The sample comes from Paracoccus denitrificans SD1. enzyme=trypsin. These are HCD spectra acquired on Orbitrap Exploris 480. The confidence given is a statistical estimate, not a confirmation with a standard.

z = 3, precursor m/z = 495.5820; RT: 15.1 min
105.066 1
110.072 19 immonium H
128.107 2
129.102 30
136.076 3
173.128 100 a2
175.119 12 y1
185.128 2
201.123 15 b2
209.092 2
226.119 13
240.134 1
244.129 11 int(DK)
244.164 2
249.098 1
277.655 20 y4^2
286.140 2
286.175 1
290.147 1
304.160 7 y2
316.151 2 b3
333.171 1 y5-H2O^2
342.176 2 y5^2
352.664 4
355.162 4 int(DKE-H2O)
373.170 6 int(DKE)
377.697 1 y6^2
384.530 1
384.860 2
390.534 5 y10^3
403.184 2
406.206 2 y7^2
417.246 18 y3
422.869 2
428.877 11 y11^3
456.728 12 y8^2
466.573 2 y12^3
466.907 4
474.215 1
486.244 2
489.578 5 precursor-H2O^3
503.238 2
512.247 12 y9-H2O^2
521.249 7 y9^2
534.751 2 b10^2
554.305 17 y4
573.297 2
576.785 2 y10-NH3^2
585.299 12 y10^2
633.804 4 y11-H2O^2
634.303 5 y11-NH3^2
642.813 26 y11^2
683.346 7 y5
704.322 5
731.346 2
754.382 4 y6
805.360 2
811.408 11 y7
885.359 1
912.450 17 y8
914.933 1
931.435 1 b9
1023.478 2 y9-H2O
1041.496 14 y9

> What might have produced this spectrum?
SIDKETGAEHLER (confident, 99%)